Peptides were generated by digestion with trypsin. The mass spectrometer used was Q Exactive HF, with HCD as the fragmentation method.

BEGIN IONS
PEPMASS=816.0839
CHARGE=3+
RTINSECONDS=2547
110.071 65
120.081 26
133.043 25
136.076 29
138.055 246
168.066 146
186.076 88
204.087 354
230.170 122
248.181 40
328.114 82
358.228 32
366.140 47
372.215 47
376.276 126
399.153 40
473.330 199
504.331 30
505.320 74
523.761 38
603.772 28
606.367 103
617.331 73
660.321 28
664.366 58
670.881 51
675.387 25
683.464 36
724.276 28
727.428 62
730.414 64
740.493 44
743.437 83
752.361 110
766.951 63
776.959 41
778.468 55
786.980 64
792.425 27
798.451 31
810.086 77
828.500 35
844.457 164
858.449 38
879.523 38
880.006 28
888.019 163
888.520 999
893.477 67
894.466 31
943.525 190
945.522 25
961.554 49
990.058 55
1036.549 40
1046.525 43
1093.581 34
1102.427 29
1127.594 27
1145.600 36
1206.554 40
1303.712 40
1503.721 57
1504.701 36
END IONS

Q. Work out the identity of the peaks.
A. {"376.28": "y1 +K[TMT6plex]", "505.32": "y2 +E", "606.37": "y3 +T", "743.44": "y4 +H", "372.22": "y4(2+)", "858.45": "y5 +D", "1046.53": "y7 +GM", "523.76": "y7(2+)", "1206.55": "y8 +C[Carbamidomethyl]", "603.77": "y8(2+)", "660.32": "y9(2+) +L", "1503.72": "y11 +PS", "752.36": "y11(2+)", "358.23": "b1 +[TMT6plex]-Q", "617.33": "b3 +C[Carbamidomethyl]V", "730.41": "b4 +I", "844.46": "b5 +N", "943.53": "b6 +V", "1127.59": "b8 +PS", "810.09": "precursor-H2O(3+)", "110.07": "H immonium", "133.04": "C(cam) immonium", "230.17": "tag ion"}

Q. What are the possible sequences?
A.
1) [TMT6plex]-QC[Carbamidomethyl]VINVPSLC[Carbamidomethyl]GMDHTEK[TMT6plex]	99%

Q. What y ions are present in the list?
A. y1, y2, y3, y4, y5, y7, y8, y9 and y11.

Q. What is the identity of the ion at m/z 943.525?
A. It is b6 at m/z 943.525: the first 6 residues (QCVINV), charge 1+.

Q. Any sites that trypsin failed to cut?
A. The peptide contains none.

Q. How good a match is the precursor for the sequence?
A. By calculation the m/z is 816.0813, which means an error of +3.2 ppm.